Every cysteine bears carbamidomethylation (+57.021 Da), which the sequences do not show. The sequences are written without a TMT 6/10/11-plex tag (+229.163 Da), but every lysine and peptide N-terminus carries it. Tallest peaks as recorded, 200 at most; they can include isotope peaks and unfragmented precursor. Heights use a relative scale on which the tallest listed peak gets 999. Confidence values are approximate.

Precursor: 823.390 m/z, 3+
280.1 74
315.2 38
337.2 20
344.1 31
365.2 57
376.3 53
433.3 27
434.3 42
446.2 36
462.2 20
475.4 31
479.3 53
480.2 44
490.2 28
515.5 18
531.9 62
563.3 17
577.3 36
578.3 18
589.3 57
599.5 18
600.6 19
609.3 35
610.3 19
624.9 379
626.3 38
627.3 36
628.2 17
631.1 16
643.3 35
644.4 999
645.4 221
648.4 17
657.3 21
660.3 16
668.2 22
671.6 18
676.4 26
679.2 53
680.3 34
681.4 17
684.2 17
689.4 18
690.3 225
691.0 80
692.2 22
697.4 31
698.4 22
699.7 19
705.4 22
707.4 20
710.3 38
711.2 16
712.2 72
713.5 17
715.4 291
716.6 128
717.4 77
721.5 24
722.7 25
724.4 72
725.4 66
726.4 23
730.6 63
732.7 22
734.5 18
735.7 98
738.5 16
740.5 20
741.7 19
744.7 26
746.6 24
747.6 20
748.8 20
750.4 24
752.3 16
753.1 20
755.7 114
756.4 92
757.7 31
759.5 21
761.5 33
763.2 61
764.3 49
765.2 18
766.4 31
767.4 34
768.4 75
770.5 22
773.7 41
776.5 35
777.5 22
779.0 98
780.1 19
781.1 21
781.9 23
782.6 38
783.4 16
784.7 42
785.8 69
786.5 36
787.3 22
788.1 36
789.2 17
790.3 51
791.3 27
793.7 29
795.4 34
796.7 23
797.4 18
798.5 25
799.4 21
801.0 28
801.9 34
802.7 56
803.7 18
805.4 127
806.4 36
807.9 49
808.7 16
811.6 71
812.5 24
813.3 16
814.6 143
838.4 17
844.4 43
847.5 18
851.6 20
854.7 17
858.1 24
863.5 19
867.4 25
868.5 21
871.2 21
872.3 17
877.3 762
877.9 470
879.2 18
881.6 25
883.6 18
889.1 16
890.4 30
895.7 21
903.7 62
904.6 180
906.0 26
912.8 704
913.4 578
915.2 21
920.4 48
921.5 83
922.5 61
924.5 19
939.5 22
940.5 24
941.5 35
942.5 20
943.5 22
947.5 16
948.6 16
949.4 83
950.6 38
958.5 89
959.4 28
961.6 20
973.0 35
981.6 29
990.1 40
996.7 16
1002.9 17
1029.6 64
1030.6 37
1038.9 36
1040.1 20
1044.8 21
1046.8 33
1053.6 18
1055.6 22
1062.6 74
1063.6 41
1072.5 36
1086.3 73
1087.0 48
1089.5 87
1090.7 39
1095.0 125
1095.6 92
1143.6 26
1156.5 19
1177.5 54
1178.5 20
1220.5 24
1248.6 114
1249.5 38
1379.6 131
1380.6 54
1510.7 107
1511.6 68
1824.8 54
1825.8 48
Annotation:
  280.1 y2 +NF
  490.2 y4 +PI
  644.4 y6 +PG
  715.4 y7 +A
  844.4 y8 +E
  958.5 y9 +N
  1089.5 y10 +M
  1220.5 y11 +M
  344.1 b1 +N
  657.3 b4 +PTD
  786.5 b5 +E
  949.4 b6 +Y
  1062.6 b7 +L
  1177.5 b8 +D
  1248.6 b9 +A
  624.9 b9++
  1379.6 b10 +M
  690.3 b10++
  1510.7 b11 +M
  755.7 b11++
  877.3 b13++ +NE
  1824.8 b14 +A
  912.8 b14++
  1095.0 b18++
  626.3 y6-H2O
  940.5 y9-H2O
  941.5 y9-NH3
  921.5 a6
  645.4 y6 13C
  716.6 y7 13C
  787.3 b5 13C
  942.5 y9-NH3 13C
  950.6 b6 13C
  959.4 y9 13C
  1063.6 b7 13C
  1090.7 y10 13C
  1178.5 b8 13C
  1249.5 b9 13C
  1380.6 b10 13C
  1511.6 b11 13C
  1825.8 b14 13C
Shortlist:
1. NPTDEYLDAMMNEAPGPINF | near certain
Modified residues: only the fixed ones
Theoretical neutral mass: 2467.1239 Da
Explained intensity: 46%
Bond coverage: 14 of 19
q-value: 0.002
From protein: Myosin regulatory light chain 12A (MYL12A, P19105)
Protein positions: 63-82
Species: Homo sapiens
Observed mass: 2467.148 Da
Order not fixed by the main ion series: P2-D4, P15-G16, P17-I18, N19-F20

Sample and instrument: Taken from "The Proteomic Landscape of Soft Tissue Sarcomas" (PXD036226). Sample source (organism): Homo sapiens. Conditions of this sample: material: formalin-fixed paraffin-embedded tumour tissue; clinical group: soft tissue sarcoma; mixed: 10 sarcoma patient samples plus pooled reference; fraction: high-pH fraction 04. The protease used was trypsin. MS2 spectra: CID, acquired on Orbitrap Fusion Lumos. The fragment scans are low resolution (about ±0.5 m/z).